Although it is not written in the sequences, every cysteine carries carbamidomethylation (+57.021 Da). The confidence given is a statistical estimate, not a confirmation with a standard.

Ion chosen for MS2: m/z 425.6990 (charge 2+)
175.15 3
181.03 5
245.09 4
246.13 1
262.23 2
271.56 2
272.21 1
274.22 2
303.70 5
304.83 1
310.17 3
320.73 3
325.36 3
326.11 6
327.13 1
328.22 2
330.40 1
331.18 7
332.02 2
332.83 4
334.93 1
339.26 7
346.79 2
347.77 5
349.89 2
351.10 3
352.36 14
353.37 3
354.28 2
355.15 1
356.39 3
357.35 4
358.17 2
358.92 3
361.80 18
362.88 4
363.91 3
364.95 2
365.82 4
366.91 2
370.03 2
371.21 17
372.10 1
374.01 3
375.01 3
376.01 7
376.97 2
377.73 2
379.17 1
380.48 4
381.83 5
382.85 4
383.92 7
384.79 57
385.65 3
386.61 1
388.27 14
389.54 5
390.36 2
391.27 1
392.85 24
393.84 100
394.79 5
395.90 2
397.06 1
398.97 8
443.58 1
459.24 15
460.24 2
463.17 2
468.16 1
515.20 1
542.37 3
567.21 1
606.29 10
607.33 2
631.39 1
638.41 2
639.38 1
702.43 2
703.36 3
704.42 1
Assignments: 175.15 y1 | 331.18 y3 | 388.27 y4 | 459.24 y5 | 606.29 y6 | 703.36 y7 | 352.36 y7^2 | 245.09 b2 | 371.21 y4-NH3 | 374.01 b3-H2O | 372.10 y4-NH3 M+1 | 460.24 y5 M+1 | 607.33 y6 M+1 | 704.42 y7 M+1
Shortlist:
* M[+15.9949]PM[+15.9949]AGGVR (confident, 99%)
Modifications: oxidation on M1 and oxidation on M3; Chemical formula: C33H59N11O11S2; Theoretical neutral mass: 849.3837 Da; Precursor error: -0.3 ppm; Taxon: Mesomycoplasma hyopneumoniae; Stretches of unproven order: G6-V7

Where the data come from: The study's record names Mesomycoplasma hyopneumoniae 232 and Mycoplasma feriruminatoris. Sample details: strain: 232; material: cells; medium: Hayflick medium without glucose with 0.5% sodium pyruvate; time: 48 h growth. The enzyme used for digestion was trypsin. Instrument and fragmentation method: LTQ Orbitrap Velos, CID. MS2 resolution: low (0.5 m/z tolerance).